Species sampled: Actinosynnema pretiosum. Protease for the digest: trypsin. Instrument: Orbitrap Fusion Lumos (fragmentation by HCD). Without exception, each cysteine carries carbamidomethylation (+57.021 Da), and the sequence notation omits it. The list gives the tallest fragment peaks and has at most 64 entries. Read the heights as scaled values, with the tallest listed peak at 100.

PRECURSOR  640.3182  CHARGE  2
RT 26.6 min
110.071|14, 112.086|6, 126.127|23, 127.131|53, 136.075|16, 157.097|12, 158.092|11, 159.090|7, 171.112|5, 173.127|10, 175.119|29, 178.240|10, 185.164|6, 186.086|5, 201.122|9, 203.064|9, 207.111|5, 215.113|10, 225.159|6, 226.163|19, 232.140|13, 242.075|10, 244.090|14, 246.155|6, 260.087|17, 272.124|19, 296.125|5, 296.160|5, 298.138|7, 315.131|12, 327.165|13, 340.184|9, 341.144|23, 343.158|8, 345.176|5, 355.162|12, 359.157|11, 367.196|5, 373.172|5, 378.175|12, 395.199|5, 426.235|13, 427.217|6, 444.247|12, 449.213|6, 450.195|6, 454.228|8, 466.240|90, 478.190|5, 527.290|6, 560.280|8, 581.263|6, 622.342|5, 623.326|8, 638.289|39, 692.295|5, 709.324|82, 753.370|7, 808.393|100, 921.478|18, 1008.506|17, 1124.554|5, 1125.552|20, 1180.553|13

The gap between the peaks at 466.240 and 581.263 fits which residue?
With a residue mass of 115.027, aspartate (D) matches the gap of 115.023.

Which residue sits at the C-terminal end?
R, arginine.

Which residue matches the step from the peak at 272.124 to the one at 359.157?
The gap comes to 87.033. The residue that fits is serine (S), residue mass 87.032.

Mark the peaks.
175.119 (y1 +R) | 232.140 (y2 +G) | 395.199 (y3 +Y) | 466.240 (y4 +A) | 581.263 (y5 +D) | 638.289 (y6 +G) | 709.324 (y7 +A) | 355.162 (y7++) | 808.393 (y8 +V) | 921.478 (y9 +I) | 1008.506 (y10 +S) | 1180.553 (y12 +GD) | 157.097 (b2 +VG) | 272.124 (b3 +D) | 359.157 (b4 +S) | 158.092 (y1-NH3) | 215.113 (y2-NH3) | 378.175 (y3-NH3) | 449.213 (y4-NH3) | 692.295 (y7-NH3) | 341.144 (b4-H2O) | 454.228 (b5-H2O) | 171.112 (int(VA)) | 173.127 (int(SI-CO)) | 201.122 (int(SI)) | 203.064 (int(DS)) | 242.075 (int(GDS-H2O)) | 244.090 (int(AGD)) | 260.087 (int(GDS)) | 315.131 (int(AGDA)) | 343.158 (int(VAGD)) | 373.172 (int(GDSI)) | 112.086 (immonium R-NH3) | 136.075 (immonium Y)

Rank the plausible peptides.
VGDSIVAGDAYGR [firm, 99%]

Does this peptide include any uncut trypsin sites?
The peptide contains none.

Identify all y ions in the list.
y1, y2, y3, y4, y5, y6, y7, y8, y9, y10 and y12.

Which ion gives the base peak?
The ion observed at m/z 808.393 is y8. It represents the last 8 residues (VAGDAYGR), charge 1+.